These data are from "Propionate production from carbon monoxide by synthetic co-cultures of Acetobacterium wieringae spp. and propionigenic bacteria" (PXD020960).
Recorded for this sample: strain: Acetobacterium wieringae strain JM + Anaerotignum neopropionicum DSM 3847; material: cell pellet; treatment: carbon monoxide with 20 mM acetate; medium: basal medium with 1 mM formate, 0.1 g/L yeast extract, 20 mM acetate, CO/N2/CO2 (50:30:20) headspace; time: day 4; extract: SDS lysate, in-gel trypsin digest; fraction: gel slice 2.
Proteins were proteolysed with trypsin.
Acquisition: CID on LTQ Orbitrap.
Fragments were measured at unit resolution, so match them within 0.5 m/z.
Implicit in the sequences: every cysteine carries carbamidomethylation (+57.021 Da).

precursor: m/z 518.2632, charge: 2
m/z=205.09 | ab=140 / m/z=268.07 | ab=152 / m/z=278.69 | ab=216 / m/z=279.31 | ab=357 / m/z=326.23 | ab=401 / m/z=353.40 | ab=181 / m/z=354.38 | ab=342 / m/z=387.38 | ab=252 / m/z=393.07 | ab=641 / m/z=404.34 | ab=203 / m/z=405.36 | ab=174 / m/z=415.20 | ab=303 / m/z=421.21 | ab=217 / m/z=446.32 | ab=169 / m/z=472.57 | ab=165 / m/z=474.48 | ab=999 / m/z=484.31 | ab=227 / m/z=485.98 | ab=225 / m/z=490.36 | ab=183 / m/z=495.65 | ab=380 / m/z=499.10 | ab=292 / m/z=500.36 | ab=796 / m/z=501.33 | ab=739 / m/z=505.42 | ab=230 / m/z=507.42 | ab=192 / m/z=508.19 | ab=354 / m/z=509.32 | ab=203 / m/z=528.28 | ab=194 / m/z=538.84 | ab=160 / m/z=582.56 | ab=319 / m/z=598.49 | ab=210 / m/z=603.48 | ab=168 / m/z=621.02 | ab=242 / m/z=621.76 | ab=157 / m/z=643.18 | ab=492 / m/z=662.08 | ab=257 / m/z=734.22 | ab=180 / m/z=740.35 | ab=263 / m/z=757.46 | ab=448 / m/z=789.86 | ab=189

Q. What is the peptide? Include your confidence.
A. MVAILDNPY
Confidence: 0.99
Other candidates: none found

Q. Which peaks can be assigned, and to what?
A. {"y(2)": 279.31, "y(3)": 393.07, "y(4)": 508.19, "y(5)": 621.02, "y(6)": 734.22, "b(4)": 415.20, "b(5)": 528.28, "b(6)": 643.18, "b(7)": 757.46, "b(7)-NH3": 740.35}

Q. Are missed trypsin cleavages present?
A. The peptide contains none.

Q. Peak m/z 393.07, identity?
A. It is y(3) at m/z 393.07: the last 3 residues (NPY), charge 1+.

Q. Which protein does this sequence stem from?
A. Chaperonin GroEL (groL, A0A1F2PEH1, Acetobacterium wieringae), residues 209 to 217.